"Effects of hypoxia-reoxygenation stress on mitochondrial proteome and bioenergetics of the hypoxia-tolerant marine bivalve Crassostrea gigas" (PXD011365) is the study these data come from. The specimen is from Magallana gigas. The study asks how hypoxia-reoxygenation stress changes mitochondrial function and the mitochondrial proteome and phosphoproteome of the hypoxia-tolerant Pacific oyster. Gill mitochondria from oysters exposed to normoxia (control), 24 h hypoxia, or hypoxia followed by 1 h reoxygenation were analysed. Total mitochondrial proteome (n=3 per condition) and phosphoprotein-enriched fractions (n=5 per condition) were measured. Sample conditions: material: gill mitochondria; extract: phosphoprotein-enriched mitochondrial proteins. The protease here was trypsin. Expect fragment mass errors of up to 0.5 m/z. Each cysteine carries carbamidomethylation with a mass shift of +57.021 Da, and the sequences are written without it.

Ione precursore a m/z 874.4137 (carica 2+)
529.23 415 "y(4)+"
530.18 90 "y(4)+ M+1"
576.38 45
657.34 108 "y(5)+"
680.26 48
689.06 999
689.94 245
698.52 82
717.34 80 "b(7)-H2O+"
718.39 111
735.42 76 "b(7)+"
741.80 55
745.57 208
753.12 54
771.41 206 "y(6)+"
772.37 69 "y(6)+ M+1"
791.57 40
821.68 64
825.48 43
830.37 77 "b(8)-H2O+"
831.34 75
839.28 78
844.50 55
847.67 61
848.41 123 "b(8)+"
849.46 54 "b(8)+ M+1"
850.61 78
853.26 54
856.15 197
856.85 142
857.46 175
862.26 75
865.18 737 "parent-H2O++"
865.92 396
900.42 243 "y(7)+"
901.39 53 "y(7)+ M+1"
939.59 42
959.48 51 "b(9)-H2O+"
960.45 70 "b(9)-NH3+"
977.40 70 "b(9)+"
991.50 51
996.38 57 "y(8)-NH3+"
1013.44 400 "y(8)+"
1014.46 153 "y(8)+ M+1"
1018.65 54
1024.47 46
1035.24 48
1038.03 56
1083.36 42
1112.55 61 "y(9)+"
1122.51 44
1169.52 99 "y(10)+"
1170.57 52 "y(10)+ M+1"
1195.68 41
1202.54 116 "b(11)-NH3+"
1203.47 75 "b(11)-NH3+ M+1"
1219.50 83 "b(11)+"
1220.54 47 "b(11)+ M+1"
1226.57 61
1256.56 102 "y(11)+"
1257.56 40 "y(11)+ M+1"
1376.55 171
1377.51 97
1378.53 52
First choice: QDTFSGVLENQPQER
Probability correct: 99%
PTMs: none | Molecular formula: C73H114N22O28 | Calculated mass: 1746.8173 Da | Precursor error: -2.5 ppm | Matched intensity: 48% | Protein's organism: Magallana gigas